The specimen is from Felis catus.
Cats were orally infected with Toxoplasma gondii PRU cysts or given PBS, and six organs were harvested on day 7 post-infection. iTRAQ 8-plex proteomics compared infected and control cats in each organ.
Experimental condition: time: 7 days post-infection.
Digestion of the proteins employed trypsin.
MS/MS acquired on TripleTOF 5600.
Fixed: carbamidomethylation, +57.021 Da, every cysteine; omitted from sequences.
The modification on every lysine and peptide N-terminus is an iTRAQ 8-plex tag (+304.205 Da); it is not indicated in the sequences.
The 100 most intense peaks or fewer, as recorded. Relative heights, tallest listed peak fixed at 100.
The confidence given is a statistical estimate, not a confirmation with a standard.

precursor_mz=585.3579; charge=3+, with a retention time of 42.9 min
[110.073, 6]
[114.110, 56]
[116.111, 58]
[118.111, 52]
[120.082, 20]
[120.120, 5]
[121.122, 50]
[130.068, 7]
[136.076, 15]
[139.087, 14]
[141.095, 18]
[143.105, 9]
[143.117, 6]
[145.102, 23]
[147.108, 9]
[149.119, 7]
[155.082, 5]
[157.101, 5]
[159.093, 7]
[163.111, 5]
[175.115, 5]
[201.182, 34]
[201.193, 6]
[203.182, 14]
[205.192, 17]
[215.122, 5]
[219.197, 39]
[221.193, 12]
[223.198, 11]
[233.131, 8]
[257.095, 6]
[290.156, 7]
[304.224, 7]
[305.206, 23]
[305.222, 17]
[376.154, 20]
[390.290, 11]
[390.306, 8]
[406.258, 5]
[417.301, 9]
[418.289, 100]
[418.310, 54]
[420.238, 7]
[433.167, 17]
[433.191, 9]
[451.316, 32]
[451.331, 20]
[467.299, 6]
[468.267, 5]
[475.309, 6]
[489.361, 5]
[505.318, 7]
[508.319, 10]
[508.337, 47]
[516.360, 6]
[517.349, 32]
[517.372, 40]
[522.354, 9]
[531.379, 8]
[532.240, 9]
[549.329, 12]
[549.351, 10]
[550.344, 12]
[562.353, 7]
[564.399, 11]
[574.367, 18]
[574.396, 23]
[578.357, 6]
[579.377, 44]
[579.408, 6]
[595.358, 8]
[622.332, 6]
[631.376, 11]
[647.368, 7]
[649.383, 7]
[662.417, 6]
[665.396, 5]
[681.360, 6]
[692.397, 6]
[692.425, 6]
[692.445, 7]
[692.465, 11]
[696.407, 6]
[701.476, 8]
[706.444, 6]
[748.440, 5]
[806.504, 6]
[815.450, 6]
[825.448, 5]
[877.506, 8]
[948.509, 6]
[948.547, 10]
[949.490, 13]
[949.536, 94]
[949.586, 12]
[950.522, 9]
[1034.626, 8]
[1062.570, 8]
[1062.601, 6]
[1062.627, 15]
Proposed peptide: LVGPYDILAGK (prob. 99%)
Modifications: only the fixed ones
Formula: C68[13C]14H136N18[15N]2O21
Theoretical neutral mass: 1753.0599 Da
Backbone bonds with an ion: 8 of 10
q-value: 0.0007
Protein match: Histone PARylation factor 1 (HPF1, A0ABI7WX54)
Taxon: Felis catus
Precursor neutral mass: 1753.052 Da
Stretches of unproven order: P4-D6
Fragment assignments:
tag reporter 114.110
tag reporter 116.111
tag reporter 118.111
tag reporter 120.120
tag reporter 121.122
imm Y 136.076
a1 390.306
b1 418.289
y1 451.316
a2 489.361
y2 508.337
b2 517.372
y3-NH3 562.353
b3 574.396
y3 579.377
y4 692.465
b6 949.536
a7 1034.626
b7 1062.601